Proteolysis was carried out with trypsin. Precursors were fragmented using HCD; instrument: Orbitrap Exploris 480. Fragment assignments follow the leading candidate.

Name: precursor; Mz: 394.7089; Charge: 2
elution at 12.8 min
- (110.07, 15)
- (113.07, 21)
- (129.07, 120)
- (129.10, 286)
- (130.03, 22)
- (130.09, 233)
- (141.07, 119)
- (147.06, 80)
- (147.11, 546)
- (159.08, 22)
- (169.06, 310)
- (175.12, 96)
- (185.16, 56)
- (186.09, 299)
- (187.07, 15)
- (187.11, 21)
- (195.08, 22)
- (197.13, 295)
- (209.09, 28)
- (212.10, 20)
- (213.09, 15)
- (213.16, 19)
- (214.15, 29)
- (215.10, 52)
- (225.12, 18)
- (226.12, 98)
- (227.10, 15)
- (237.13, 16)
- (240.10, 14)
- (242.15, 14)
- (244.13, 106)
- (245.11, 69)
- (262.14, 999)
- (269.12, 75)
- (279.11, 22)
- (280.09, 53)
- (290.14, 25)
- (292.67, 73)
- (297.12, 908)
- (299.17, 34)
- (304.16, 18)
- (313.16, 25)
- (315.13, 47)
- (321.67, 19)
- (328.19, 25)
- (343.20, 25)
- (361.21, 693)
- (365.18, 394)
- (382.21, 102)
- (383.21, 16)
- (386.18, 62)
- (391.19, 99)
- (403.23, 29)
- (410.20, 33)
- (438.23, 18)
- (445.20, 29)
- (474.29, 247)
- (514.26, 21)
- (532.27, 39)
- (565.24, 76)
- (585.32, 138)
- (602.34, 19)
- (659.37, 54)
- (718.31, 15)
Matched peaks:
147.11  y1
262.14  y2
361.21  y3
474.29  y4
602.34  y5
659.37  y6
187.07  b2
315.13  b3
129.10  y1-H2O
130.09  y1-NH3
244.13  y2-H2O
245.11  y2-NH3
343.20  y3-H2O
585.32  y5-NH3
292.67  y5-H2O(2+)
321.67  y6-NH3(2+)
169.06  b2-H2O
297.12  b3-H2O
410.20  b4-H2O
159.08  a2
185.16  internal-IV-CO
186.09  internal-GQ
187.11  internal-VD-CO
213.16  internal-IV
214.15  internal-QI-CO
215.10  internal-VD
242.15  internal-QI
299.17  internal-GQI
328.19  internal-IVD
Top candidate: EGQIVDK - 99%
Modifications: none
Chemical formula: C33H57N9O13
Theoretical neutral mass: 787.4076 Da
Precursor error: -5.5 ppm
Share of listed intensity explained: 72%
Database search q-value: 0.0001
Precursor neutral mass: 787.403 Da